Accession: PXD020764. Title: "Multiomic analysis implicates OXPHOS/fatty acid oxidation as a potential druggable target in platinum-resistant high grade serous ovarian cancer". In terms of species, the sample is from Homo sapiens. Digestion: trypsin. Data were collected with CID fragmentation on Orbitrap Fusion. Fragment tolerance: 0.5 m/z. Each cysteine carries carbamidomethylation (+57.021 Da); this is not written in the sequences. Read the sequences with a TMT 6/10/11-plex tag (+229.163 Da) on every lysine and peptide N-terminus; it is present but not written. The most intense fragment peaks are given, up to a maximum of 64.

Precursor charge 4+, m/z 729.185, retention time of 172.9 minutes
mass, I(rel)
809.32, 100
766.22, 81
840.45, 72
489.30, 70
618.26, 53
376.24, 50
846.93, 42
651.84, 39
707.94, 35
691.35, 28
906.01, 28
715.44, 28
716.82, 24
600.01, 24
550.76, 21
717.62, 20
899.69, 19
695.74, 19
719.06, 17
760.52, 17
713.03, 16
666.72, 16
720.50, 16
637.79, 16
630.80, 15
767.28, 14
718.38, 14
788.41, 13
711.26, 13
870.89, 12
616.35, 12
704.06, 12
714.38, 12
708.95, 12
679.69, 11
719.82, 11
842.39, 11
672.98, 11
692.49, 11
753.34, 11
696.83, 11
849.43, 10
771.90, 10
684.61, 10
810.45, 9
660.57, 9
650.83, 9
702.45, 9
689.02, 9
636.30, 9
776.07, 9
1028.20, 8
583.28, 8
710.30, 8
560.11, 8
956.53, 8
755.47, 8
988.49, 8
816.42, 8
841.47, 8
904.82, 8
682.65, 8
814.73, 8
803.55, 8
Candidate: LLALLSLGEVGHHIDLSGQLELK 99%
Monoisotopic mass: 2912.7105 Da
Matched intensity: 47%
Bonds covered: 9 of 22
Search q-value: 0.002
Species: Homo sapiens
Measured neutral mass: 2912.711 Da
Order not fixed by the main ion series: L1-L5, L7-H12, I14-D15, L16-G18, Q19-L20
Peak labels: 809.32: b21^3+, 766.22: b20^3+, 840.45: b6, 489.30: y2, 618.26: y3, 376.24: y1, 846.93: b22^3+, 707.94: b12-H2O^2+, 716.82: b12^2+, 899.69: b15^2+, 842.39: y5-NH3 or b14^2+, 672.98: y10^2+, 753.34: b5, 1028.20: b18^2+